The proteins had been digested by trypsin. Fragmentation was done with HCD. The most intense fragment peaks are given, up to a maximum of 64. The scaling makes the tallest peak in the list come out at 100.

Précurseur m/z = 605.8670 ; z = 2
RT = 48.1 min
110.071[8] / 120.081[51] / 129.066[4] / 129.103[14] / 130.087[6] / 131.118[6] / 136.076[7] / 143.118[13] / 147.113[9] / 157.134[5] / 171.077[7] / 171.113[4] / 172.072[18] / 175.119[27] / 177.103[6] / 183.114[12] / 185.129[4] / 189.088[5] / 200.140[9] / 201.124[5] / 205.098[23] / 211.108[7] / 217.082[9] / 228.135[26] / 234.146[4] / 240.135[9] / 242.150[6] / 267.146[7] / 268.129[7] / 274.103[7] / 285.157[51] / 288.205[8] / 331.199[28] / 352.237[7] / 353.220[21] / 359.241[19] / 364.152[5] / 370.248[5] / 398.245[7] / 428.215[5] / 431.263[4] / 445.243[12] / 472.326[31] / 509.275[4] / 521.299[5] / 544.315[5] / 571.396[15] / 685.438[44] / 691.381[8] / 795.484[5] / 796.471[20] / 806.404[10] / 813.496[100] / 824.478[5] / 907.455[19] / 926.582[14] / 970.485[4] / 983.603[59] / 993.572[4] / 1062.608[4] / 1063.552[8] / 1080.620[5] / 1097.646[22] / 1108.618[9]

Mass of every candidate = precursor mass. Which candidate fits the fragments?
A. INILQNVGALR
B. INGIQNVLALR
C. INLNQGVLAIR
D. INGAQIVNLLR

Answer: B (INGIQNVLALR).

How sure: very high
Peak labels: int. GI-CO at 143.12, int. LA-CO at 157.13, int. GI at 171.11, int. NG at 172.07, y1 at 175.12, int. LA at 185.13, a2 at 200.14, b2-NH3 at 211.11, b2 at 228.14, int. IQ at 242.15, b3-H2O at 267.15, b3-NH3 at 268.13, b3 at 285.16, y2 at 288.21, y3 at 359.24, a4 at 370.25, b4 at 398.25, y4 at 472.33, b5-NH3 at 509.28, y5 at 571.40, y6 at 685.44, y7-NH3 at 796.47, y7 at 813.50, y8 at 926.58, y9 at 983.60, y10-NH3 at 1080.62, y10 at 1097.65
Probably co-isolated: FGVTDFVNPSK (2+, m/z 605.81): y1 at 147.11, b2 at 205.10, y2 at 234.15, y3 at 331.20, y4 at 445.24, y6 at 691.38, y7 at 806.40, y8 at 907.46, y10 at 1063.55